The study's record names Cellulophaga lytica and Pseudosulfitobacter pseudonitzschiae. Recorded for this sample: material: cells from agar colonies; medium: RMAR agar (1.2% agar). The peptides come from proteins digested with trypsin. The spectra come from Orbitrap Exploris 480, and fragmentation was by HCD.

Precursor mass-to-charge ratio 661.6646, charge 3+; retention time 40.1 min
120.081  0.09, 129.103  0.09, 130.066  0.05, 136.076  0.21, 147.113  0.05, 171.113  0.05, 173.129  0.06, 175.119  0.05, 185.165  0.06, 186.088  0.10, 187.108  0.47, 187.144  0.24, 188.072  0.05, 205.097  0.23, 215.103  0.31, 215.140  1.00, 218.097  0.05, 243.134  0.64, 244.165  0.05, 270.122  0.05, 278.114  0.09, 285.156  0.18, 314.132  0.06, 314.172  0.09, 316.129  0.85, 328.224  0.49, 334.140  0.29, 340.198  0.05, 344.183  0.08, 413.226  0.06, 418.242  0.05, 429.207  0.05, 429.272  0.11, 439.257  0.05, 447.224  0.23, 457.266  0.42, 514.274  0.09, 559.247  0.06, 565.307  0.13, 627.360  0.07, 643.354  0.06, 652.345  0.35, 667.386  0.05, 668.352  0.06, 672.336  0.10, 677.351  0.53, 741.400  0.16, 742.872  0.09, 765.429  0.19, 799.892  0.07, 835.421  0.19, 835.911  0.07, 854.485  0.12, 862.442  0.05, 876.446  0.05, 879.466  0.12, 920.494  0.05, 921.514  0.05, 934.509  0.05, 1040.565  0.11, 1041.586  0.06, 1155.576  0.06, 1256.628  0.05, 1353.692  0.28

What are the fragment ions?
175.119 [y1], 187.108 [a2], 215.103 [b2], 285.156 [int VAN], 314.172 [b3], 413.226 [y3], 514.274 [y4], 627.360 [y5], 677.351 [y11²⁺], 741.400 [y6], 742.872 [y12²⁺], 799.892 [y13²⁺], 854.485 [y7], 1040.565 [y8], 1353.692 [y11]

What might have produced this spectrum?
DVVANMPTDWLNLTTHR 99%

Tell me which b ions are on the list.
b2 and b3.

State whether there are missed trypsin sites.
None were missed.

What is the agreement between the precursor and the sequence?
Calc. m/z 661.6633, error +2.0 ppm.